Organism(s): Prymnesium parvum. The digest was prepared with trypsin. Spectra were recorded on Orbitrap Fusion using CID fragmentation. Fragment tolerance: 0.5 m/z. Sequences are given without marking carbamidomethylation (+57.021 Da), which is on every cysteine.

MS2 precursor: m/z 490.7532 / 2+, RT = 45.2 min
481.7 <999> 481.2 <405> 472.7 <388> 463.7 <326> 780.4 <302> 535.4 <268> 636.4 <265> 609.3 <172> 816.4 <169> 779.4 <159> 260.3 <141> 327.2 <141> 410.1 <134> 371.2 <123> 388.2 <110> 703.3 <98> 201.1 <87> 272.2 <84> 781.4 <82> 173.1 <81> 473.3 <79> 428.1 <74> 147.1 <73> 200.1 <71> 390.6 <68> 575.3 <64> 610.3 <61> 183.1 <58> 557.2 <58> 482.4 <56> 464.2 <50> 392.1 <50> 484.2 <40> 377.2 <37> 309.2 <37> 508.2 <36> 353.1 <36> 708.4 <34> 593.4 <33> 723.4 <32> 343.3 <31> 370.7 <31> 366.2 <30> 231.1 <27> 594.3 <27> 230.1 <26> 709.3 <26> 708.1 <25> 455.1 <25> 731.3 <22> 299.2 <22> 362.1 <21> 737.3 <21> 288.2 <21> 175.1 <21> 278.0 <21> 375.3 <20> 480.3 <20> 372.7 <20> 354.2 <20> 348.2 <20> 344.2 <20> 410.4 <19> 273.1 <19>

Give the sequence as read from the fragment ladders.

The 2+ precursor at m/z 490.7532 corresponds to a neutral mass of 979.492 Da.

y series, C-terminal residue first, counted from water plus a proton (19.018):
y1 147.1: +128.1 = K/Q
y2 260.3: +113.2 = L/I
y3 388.2: +127.9 = K/Q
y4 535.4: +147.2 = F
y5 636.4: +101.0 = T
y6 723.4: +87.0 = S
y7 780.4: +57.0 = G
Going from the last y ion to the whole peptide (MH+): 200.1 = perhaps A + E, or L/I + S, or T + V (order unknown)

b ladder from the N-terminus, baseline proton = 1.007:
b2 201.1: +200.1 = perhaps A + E, or L/I + S, or T + V (order unknown)
b 593.4: +392.3 = a gap that this step does not resolve
Spacing between the final b ion and MH+ minus water: 369.1 = a gap that this step does not resolve

Sequence with mass gaps: [200.1]GSTF(K/Q)L(K/Q). Leu and Ile weigh the same, so both are written L.

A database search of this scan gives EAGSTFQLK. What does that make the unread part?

EA accounts for the 200.1 gap (calc. 200.080).
Calculated mass 979.497 Da; observed 979.492 Da.

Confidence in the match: 99%
Interpreted peaks: 147.1 -> y1+, 260.3 -> y2+, 388.2 -> y3+, 535.4 -> y4+, 636.4 -> y5+, 723.4 -> y6+, 780.4 -> y7+, 201.1 -> b2+, 593.4 -> b6+, 371.2 -> y3-NH3+, 183.1 -> b2-H2O+, 327.2 -> b4-H2O+, 575.3 -> b6-H2O+, 703.3 -> b7-H2O+, 816.4 -> b8-H2O+, 173.1 -> a2+, 230.1 -> a3+, 481.7 -> p-H2O++, 781.4 -> y7+ 13C